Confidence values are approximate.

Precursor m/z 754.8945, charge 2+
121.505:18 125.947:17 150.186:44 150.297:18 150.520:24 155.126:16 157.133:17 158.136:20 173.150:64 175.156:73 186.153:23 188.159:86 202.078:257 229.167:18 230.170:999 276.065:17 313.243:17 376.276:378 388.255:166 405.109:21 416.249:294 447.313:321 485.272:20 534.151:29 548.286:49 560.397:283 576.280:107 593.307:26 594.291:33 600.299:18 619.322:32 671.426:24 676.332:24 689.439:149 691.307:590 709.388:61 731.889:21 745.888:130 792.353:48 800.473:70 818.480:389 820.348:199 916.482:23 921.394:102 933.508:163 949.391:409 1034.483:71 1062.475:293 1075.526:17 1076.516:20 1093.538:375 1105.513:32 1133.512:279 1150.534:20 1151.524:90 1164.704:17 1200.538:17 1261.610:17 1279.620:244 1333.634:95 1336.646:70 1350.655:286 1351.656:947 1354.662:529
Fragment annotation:
| m/z | ion |
|---|---|
| 376.28 | y(1) |
| 447.31 | y(2) |
| 560.40 | y(3) |
| 689.44 | y(4) |
| 818.48 | y(5) |
| 933.51 | y(6) |
| 1093.54 | y(7) |
| 416.25 | b(1) |
| 576.28 | b(2) |
| 691.31 | b(3) |
| 820.35 | b(4) |
| 949.39 | b(5) |
| 1062.48 | b(6) |
| 1133.51 | b(7) |
| 671.43 | y(4)-18 |
| 800.47 | y(5)-18 |
| 916.48 | y(6)-17 |
| 1075.53 | y(7)-18 |
| 1076.52 | y(7)-17 |
| 388.26 | a(1) |
| 548.29 | a(2) |
| 792.35 | a(4) |
| 921.39 | a(5) |
| 1034.48 | a(6) |
| 1105.51 | a(7) |
| 745.89 | precursor-18^2 |
| 276.07 | int. C[Carbamidomethyl]D |
| 405.11 | int. C[Carbamidomethyl]DE |
| 534.15 | int. C[Carbamidomethyl]DEE |
| 230.17 | cleaved tag |
Candidate: [TMT6plex]-WC[Carbamidomethyl]DEELAK[TMT6plex], probability 0.99
PTMs: a TMT 6/10/11-plex tag on the N-terminus, carbamidomethylation on C2 and a TMT 6/10/11-plex tag on K8
Error: -0.1 ppm
Explained intensity: 65%
Backbone bonds with an ion: 7 of 7
Observed mass: 1507.774 Da
Residues whose order the peaks leave open: none

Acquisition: The sample was sourced from Chryseobacterium sp. P567. Recorded for this sample: strain: WX1; material: cells; time: 24 h; medium: doxycycline degradation medium. The sample was digested using trypsin. Acquisition: HCD on Orbitrap Exploris 480.